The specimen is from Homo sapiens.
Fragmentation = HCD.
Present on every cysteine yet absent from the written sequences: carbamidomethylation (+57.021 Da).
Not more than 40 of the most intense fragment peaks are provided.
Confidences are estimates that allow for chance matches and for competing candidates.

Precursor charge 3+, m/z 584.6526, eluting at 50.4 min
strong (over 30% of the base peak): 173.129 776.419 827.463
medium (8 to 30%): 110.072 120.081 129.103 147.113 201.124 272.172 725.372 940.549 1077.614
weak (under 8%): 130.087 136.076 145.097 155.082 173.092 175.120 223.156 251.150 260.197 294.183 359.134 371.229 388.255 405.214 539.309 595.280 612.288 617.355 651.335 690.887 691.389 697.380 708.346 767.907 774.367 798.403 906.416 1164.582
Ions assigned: 110.072 is imm(H) | 120.081 is imm(F) | 129.103 is y1-18 | 130.087 is y1-17 | 147.113 is y1 | 173.129 is a2 | 201.124 is b2 | 223.156 is int. HL-28 | 251.150 is int. HL | 260.197 is y2 | 371.229 is y3-17 | 388.255 is y3 | 539.309 is y9(2+) | 617.355 is y11(2+) | 690.887 is y12(2+) | 691.389 is y12(2+) M+1 | 767.907 is y14-17(2+) | 776.419 is y14(2+) | 827.463 is y7 | 940.549 is y8 | 1077.614 is y9
Ranking:
  SLGNFGVHLPNLDQLK (99%)
Calculated monoisotopic mass: 1750.9366 Da
Matched intensity: 76%
Bonds covered: 9 of 15
Protein: Leucine-rich repeat-containing protein 56 (LRRC56, Q8IYG6)
Protein positions: 84-99
Species: Homo sapiens
Neutral mass: 1750.936 Da